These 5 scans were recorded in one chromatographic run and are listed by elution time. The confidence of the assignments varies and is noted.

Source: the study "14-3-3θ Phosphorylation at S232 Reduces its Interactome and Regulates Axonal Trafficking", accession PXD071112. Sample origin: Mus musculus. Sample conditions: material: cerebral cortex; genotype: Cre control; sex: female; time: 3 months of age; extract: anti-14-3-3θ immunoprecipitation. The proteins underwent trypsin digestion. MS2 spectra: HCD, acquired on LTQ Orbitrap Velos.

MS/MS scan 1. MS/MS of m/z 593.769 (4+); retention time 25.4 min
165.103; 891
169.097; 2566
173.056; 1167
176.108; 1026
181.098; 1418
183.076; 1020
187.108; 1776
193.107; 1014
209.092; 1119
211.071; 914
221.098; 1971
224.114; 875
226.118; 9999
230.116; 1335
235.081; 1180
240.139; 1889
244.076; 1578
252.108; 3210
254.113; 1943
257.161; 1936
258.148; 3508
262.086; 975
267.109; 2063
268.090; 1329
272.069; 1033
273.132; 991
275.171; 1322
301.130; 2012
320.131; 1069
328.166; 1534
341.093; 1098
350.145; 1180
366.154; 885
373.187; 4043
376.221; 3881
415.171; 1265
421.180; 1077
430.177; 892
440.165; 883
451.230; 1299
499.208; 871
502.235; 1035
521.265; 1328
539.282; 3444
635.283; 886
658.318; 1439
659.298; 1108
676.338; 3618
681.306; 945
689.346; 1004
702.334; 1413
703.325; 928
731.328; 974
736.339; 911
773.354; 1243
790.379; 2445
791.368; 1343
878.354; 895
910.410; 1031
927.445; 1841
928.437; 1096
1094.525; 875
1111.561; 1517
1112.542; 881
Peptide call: GD[-18.0106]VFTC[+57.0215]SVM[+15.9949]HEALHNHYTQK (tentative, 55%) / GDVFTC[+57.0215]S[-18.0106]VM[+15.9949]HEALHNHYTQK (speculative, 10%) / GDVFT[-18.0106]C[+57.0215]SVM[+15.9949]HEALHNHYTQK (speculative, 10%)
Neutral mass: 2371.047 Da
Peaks accounted for for the leading candidate: 226.118 (y5^3); 376.221 (y3); 676.338 (y5); 258.148 (y2-17); 539.282 (y4); 790.379 (y6); 254.113 (b3); 257.161 (y2-18); 927.445 (y7); 1111.561 (y9); 658.318 (y5-18); 521.265 (y4-18); 275.171 (y2); 451.230 (internal-HEAL); 415.171 (internal-NHY); 773.354 (y6-17); 502.235 (b5); 910.410 (y7-17); 689.346 (y11^2); 1094.525 (y9-17)

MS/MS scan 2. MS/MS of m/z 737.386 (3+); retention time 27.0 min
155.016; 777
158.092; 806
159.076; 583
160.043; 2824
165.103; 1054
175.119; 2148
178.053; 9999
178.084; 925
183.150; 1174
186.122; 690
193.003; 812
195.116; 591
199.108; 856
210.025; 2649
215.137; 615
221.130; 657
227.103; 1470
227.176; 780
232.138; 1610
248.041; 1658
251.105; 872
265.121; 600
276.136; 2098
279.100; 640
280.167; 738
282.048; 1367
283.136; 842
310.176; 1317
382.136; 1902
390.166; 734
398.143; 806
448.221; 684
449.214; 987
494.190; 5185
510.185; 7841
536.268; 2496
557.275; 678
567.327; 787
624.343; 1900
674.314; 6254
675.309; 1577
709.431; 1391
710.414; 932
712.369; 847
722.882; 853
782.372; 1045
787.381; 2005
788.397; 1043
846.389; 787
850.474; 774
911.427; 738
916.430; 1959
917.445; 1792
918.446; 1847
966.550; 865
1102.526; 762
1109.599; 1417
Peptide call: RLPAEGLLGSN[+0.9840]GKELPESEGR (good, 90%)
Theoretical neutral mass: 2209.1339 Da; Cleavages seen: 9 of 20; Taxon: Mus musculus; Neutral mass: 2209.136 Da
Peaks accounted for: 674.314 (y6); 175.119 (y1); 787.381 (y7); 916.430 (y8); 624.343 (b6); 232.138 (y2); 1109.599 (b11); 712.369 (b14^2); 158.092 (y1-17); 567.327 (b5); 448.221 (y4)

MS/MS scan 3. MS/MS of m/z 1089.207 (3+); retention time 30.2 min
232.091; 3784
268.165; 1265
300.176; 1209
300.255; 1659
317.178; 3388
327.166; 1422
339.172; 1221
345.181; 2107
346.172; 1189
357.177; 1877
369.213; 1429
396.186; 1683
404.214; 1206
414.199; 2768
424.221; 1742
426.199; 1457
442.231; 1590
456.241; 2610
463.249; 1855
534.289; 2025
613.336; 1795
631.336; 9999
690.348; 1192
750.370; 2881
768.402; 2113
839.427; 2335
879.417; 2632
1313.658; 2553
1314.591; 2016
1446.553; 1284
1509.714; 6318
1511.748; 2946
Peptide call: SSGLYSLSSVVSVTSSSQPVTC[+57.0215]NVAHPATNTK (good, 90%)
Theoretical neutral mass: 3264.5932 Da; Cleavages seen: 8 of 31; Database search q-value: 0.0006; Neutral mass: 3264.599 Da
Peaks accounted for: 631.336 (y6); 1509.714 (b30^2); 232.091 (b3); 317.178 (a4); 839.427 (y8); 768.402 (y7); 345.181 (b4); 534.289 (y5); 463.249 (y4); 613.336 (y6-18); 327.166 (b4-18); 690.348 (b7-18)

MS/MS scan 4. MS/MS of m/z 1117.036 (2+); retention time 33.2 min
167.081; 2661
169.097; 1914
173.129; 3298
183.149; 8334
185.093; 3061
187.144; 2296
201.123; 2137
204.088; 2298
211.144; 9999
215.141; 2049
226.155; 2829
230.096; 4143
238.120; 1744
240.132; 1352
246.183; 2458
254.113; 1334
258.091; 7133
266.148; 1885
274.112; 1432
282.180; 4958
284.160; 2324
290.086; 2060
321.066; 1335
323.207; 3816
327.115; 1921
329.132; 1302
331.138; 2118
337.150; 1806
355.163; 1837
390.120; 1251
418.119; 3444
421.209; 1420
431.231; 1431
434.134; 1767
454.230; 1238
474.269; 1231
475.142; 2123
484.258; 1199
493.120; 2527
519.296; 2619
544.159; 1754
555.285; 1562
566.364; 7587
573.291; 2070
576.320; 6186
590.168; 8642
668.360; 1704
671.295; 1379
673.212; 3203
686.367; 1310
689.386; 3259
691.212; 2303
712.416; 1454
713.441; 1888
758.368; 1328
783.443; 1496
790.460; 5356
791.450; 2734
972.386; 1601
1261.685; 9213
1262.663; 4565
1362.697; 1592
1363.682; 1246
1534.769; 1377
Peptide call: PLAPC[+57.0215]C[+57.0215]GDTPSSTVTLGC[+57.0215]LVK (good, 90%)
Theoretical neutral mass: 2232.0589 Da; Cleavages seen: 8 of 20; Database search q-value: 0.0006; Neutral mass: 2232.057 Da
Peaks accounted for: 211.144 (b2); 1261.685 (y12); 590.168 (internal-PC[+57.0215]C[+57.0215]GD); 183.149 (a2); 576.320 (y5); 790.460 (y7); 282.180 (b3); 418.119 (internal-PC[+57.0215]C[+57.0215]); 519.296 (y4); 493.120 (internal-C[+57.0215]C[+57.0215]GD); 246.183 (y2); 475.142 (internal-PC[+57.0215]C[+57.0215]G); 573.291 (internal-PSSTVT); 434.134 (internal-C[+57.0215]GDT); 972.386 (b9); 1534.769 (y15)

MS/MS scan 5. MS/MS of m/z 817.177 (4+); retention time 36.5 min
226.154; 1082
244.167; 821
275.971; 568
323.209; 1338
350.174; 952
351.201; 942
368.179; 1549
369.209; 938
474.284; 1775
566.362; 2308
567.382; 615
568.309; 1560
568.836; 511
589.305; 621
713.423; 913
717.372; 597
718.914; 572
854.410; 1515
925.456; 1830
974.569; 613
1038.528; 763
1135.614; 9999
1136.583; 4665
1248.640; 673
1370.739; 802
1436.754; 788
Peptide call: unassigned
Neutral mass: 3264.679 Da